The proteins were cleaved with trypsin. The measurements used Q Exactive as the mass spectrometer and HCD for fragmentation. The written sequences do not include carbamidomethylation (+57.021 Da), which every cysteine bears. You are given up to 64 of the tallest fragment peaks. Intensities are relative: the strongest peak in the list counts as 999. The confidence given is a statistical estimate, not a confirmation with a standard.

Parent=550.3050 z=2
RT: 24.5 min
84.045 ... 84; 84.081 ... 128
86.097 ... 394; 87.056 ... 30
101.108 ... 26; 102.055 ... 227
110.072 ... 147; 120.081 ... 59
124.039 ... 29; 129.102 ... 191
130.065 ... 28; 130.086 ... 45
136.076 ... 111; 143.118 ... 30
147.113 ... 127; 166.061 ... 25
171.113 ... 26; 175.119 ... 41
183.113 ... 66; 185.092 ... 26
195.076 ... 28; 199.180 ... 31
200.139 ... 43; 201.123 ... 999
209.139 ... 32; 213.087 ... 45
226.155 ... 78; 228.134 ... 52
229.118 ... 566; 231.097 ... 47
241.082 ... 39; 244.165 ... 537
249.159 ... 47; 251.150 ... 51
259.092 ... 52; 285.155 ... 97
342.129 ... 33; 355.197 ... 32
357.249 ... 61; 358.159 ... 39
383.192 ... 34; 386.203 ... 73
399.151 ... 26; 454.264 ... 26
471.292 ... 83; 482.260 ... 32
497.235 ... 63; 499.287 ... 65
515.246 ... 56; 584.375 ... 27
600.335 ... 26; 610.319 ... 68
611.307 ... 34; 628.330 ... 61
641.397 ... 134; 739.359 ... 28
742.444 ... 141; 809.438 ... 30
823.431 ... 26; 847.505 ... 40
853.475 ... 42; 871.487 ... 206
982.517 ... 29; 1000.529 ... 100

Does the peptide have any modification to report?
No.

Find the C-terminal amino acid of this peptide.
K (lysine).

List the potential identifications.
VEETGLNIPK (0.99)

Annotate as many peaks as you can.
- 201.123: a2
- 229.118: b2
- 244.165: y2
- 86.097: imm. L/I
- 102.055: imm. E
- 871.487: y8
- 129.102: y1-H2O
- 742.444: y7
- 641.397: y6
- 84.081: imm. K-NH3
- 147.113: y1
- 1000.529: y9
- 285.155: int GLN
- 84.045: imm. E-H2O
- 471.292: y4
- 226.155: y2-H2O
- 386.203: int TGLN
- 357.249: y3
- 228.134: int LN
- 259.092: int EE
- 231.097: int ET
- 130.086: y1-NH3
- 213.087: int ET-H2O
- 200.139: int LN-CO
- 853.475: y8-H2O
- 358.159: b3
- 241.082: int EE-H2O
- 611.307: b6-H2O
- 87.056: imm. N
- 143.118: int GL-CO
- 982.517: y9-H2O
- 584.375: y5
- 101.108: imm. K
- 454.264: y4-NH3
- 171.113: int GL

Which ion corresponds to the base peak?
m/z 201.123 is identified as a2, representing the first 2 residues (VE), charge 1+, minus CO.

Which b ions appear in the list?
b2 and b3.

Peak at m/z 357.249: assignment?
The signal at m/z 357.249 is annotated y3: the last 3 residues (IPK), charge 1+.